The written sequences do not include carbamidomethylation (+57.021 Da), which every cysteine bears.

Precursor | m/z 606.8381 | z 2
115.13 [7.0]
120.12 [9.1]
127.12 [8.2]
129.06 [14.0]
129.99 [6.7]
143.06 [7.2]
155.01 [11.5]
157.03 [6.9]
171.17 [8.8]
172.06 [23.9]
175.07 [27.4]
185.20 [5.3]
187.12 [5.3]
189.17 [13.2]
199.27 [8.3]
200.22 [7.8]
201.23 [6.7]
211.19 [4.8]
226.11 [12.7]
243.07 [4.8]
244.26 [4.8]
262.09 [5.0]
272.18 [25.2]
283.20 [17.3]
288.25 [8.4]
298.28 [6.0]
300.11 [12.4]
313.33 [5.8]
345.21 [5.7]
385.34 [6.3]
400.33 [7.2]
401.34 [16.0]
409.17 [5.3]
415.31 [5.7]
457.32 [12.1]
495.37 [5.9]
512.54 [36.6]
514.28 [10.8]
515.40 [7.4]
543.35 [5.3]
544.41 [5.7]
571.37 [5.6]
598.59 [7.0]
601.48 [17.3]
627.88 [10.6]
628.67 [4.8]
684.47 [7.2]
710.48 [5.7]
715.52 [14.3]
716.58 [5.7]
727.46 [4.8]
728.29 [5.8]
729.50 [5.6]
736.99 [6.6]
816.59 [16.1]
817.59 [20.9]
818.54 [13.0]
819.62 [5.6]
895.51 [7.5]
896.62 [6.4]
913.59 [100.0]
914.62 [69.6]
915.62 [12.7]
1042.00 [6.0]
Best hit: GNQPTNSILIR (firm, 99%)
Mods: none; Monoisotopic mass: 1211.6622 Da; Explained intensity: 56%; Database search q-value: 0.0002; Protein: Glucose-6-phosphate isomerase (pgi, P57636); Protein positions: 465-475; Measured neutral mass: 1211.662 Da
Fragment ions: 155.01 [b2-17] | 172.06 [b2] | 175.07 [y1] | 272.18 [a3] | 283.20 [b3-17] | 288.25 [y2] | 300.11 [b3] | 401.34 [y3] | 457.32 [y8^2+] | 512.54 [y9-18^2+] | 514.28 [y4] | 601.48 [y5] | 715.52 [y6] | 716.58 [y6 13C] | 816.59 [y7] | 895.51 [y8-18] | 913.59 [y8] | 914.62 [y8 13C]

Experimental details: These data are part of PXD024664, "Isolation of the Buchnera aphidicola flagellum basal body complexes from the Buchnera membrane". Species sampled: Buchnera aphidicola str. APS (Acyrthosiphon pisum). Recorded for this sample: strain: APS (symbiont of Acyrthosiphon pisum); material: Buchnera cells isolated from pea aphids; host: Acyrthosiphon pisum line LSR1, 4th instar. Peptides were produced with trypsin as the protease. MS used: Orbitrap Fusion. Low-resolution MS/MS; allow 0.5 m/z on fragment masses.